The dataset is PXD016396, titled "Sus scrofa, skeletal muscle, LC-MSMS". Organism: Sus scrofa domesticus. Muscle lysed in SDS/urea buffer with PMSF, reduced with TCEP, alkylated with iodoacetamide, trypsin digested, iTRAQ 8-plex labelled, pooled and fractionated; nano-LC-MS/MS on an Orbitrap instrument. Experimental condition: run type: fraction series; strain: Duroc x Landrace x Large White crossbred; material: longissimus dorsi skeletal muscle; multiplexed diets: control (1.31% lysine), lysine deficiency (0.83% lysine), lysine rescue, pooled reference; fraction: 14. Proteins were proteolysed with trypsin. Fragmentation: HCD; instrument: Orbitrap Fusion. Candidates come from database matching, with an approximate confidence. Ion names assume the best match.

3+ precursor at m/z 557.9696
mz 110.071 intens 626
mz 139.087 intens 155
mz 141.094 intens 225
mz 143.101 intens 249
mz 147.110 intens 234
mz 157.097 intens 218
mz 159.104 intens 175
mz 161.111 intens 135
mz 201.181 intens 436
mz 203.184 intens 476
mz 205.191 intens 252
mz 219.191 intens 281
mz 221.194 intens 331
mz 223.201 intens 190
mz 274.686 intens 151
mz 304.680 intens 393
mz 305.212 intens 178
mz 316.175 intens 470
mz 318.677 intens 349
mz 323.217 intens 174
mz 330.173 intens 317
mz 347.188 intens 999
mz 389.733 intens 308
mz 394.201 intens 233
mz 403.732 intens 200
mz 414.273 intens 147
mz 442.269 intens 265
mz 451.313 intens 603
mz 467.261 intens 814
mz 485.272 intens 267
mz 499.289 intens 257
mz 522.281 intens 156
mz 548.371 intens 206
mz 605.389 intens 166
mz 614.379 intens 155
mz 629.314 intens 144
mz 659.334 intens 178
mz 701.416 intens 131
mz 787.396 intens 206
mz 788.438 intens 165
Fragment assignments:
- y1 +K[iTRAQ8plex], 451.313
- y2 +P, 548.371
- y2^2, 274.686
- y3 +G, 605.389
- b1 +[iTRAQ8plex]-H, 442.269
- b2 +G, 499.289
- b3^2 +H, 318.677
- b4^2 +G, 347.188
- b5^2 +I, 403.732
- b5-H2O, 788.438
- a1, 414.273
- immonium H, 110.071
- whole tag, 305.212
Ranking:
- [iTRAQ8plex]-HGHGIC[Carbamidomethyl]TGPK[iTRAQ8plex] - 0.90
Modified residues: an iTRAQ 8-plex tag on the N-terminus, carbamidomethylation on C6 and an iTRAQ 8-plex tag on K10
Molecular formula: C58[13C]14H118N22[15N]2O19S
Explained intensity: 37%
Bonds covered: 8 of 9